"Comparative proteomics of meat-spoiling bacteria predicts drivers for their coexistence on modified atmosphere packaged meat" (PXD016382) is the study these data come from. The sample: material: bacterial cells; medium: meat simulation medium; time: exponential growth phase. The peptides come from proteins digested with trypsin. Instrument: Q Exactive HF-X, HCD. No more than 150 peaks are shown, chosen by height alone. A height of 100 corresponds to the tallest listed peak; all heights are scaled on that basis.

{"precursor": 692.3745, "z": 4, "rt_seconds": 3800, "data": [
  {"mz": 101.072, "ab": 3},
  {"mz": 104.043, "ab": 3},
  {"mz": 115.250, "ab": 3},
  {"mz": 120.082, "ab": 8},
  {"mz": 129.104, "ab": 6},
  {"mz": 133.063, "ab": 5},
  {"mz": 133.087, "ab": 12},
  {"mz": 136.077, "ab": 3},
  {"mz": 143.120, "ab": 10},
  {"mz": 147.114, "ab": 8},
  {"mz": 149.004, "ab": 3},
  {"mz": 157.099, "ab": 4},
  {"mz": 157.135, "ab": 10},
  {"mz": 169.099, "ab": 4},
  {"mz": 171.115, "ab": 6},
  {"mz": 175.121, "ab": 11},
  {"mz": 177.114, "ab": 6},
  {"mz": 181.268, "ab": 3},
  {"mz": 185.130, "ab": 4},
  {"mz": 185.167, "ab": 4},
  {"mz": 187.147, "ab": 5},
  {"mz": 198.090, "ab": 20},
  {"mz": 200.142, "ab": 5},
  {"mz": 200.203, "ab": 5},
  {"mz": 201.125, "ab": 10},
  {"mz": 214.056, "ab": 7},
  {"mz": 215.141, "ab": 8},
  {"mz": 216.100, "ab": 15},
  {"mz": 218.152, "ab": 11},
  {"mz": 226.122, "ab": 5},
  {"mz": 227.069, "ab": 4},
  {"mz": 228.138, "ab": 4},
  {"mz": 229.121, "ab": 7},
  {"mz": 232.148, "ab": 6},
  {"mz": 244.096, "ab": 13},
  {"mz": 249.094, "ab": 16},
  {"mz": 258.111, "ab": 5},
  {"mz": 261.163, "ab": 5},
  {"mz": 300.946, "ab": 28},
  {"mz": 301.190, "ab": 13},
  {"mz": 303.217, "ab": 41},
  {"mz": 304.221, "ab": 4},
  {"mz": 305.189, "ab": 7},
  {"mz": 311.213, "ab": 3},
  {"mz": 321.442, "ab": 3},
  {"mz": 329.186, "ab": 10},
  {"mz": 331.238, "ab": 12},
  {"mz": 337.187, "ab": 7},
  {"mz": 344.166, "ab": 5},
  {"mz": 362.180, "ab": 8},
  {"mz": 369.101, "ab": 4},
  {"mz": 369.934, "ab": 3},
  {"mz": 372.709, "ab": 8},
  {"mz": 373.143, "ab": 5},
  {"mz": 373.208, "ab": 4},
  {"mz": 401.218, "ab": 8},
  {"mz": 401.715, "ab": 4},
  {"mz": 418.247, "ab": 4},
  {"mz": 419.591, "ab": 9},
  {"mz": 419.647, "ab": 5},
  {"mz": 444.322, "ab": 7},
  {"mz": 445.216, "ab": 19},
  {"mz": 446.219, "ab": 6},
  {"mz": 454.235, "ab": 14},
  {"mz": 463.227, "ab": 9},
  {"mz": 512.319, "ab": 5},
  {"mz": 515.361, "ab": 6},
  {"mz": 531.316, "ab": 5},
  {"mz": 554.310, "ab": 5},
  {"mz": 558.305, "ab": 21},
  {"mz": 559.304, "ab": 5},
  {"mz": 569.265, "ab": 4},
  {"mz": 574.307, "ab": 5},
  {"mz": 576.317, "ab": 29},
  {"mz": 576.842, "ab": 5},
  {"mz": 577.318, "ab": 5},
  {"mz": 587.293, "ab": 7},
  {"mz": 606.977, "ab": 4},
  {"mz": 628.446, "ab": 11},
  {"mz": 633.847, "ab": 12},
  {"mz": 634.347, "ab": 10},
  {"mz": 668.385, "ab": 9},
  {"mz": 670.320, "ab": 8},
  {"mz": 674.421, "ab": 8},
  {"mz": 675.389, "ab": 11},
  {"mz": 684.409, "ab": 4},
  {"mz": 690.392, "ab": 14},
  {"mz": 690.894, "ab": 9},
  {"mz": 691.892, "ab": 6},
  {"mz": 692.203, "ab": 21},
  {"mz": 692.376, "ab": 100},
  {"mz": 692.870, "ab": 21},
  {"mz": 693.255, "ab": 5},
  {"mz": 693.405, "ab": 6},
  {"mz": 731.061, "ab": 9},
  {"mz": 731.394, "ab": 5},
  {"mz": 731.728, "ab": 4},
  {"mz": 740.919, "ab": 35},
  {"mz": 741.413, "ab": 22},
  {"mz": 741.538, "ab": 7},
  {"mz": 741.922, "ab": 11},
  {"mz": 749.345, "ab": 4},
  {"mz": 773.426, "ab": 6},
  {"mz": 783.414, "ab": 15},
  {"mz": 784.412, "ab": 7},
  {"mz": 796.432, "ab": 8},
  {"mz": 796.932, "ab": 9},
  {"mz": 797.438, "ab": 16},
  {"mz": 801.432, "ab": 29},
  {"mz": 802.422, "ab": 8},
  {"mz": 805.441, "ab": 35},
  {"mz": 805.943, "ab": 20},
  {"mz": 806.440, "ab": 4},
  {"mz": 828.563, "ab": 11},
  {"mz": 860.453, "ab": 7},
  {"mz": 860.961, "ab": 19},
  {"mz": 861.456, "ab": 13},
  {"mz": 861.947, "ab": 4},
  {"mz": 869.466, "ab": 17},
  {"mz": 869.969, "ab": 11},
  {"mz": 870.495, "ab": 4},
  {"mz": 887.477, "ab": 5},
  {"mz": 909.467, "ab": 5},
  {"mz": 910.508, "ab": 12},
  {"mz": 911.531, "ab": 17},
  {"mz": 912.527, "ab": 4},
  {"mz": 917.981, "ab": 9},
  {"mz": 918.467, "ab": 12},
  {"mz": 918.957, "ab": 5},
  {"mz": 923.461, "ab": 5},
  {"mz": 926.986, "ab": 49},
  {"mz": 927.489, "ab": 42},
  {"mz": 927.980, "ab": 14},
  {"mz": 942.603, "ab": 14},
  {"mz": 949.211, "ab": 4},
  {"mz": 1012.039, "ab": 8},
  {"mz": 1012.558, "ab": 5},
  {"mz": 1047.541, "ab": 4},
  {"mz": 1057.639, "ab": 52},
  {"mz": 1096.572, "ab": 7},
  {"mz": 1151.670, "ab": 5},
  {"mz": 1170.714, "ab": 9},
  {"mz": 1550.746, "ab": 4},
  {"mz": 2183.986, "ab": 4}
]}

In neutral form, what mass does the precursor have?
2765.469 Da, i.e. (m/z − 1.00728) × 4.

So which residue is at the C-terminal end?
Arginine, written R.

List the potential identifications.
1. TM(ox)ITLPAGIDQETLDQIIEHLDKR 99%

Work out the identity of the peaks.
imm. Q: 101.072
internal GI-28: 143.120
internal PA: 169.099
internal GI: 171.115
y1: 175.121
internal IT-28: 187.147
internal ID-28: 201.125
internal IT: 215.141
internal DQ-28: 216.100
internal PAG: 226.122
internal ID: 229.121
internal DQ: 244.096
b2: 249.094
internal QE: 258.111
y2: 303.217
y2 M+1: 304.221
b3-18: 344.166
b3: 362.180
internal DQE: 373.143
y3-17: 401.218
y3: 418.247
b4-18: 445.216
b4-18 M+1: 446.219
internal PAGID: 454.235
b4: 463.227
b5-18: 558.305
b5-18 M+1: 559.304
b5: 576.317
b5 M+1: 577.318
y10^2+: 633.847
y10^2+ M+1: 634.347
y5: 668.385
y11^2+: 690.392
y11^2+ M+1: 690.894
precursor^4+: 692.376
y19^3+: 731.061
y19^3+ M+1: 731.394
y19^3+ M+2: 731.728
y12^2+: 740.919
b8-18: 783.414
b8-18 M+1: 784.412
y13-18^2+: 796.432
y13-17^2+: 796.932
y6: 797.438
b8: 801.432
y13^2+: 805.441
y13^2+ M+1: 805.943
y13^2+ M+2: 806.440
y14-18^2+: 860.453
y14-17^2+: 860.961
y14-17^2+ M+1: 861.456
y14^2+: 869.466
y14^2+ M+1: 869.969
y7: 910.508
y15-18^2+: 917.981
y15-17^2+: 918.467
y15^2+: 926.986
y15^2+ M+1: 927.489
y17^2+: 1012.039
y18^2+: 1047.541
y9: 1151.670

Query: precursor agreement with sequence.
Using the theoretical m/z of 692.3640, one obtains an error of +15.1 ppm.

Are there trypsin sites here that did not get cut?
The missed-cleavage count is 1, with no cut after K23.

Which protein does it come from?
Cyclic di-AMP binding protein CbpA (cbpA, A0AAW9JZP9, Carnobacterium maltaromaticum), residues 176 to 199.

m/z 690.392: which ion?
The peak at m/z 690.392 is the ion y11^2+, which here means the last 11 residues (LDQIIEHLDKR), charge 2+.